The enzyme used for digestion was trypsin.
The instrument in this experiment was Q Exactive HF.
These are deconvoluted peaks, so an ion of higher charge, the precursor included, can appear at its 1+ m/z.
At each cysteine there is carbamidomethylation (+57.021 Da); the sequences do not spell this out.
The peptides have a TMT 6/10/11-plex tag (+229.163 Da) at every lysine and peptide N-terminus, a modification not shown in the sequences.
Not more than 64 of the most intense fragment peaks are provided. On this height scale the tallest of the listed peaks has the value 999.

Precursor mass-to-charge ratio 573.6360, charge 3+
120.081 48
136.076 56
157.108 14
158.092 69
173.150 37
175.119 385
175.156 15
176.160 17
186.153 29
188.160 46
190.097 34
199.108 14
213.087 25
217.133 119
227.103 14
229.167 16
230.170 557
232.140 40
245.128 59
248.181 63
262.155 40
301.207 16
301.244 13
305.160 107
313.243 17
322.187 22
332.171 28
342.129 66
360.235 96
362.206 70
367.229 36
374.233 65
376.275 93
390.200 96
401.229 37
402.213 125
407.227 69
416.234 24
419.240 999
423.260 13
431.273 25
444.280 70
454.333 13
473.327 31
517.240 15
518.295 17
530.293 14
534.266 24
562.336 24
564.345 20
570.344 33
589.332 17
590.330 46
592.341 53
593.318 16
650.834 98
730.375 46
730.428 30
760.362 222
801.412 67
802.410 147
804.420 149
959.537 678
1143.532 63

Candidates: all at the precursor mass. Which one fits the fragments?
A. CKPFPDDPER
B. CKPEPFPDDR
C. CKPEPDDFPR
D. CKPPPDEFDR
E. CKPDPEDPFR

Option E. Counting the matched b and y ions gives 3 for A, 3 for B, 7 for C, 3 for D and 10 for E.

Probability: 99%
Fragment assignments:
120.08  imm F
157.11  y1-H2O
158.09  y1-NH3
175.12  y1
199.11  int PE-CO
213.09  int PD
217.13  int PF-CO
227.10  int PE
230.17  tag ion
245.13  int PF
305.16  y2-NH3
322.19  y2
342.13  int DPE
362.21  a1
374.23  b2++
390.20  b1
401.23  y3-H2O
402.21  y3-NH3
419.24  y3
517.24  y4-NH3
534.27  y4
570.34  int KPD
593.32  b6++
650.83  b7++
730.43  b2-NH3
760.36  y6
959.54  b4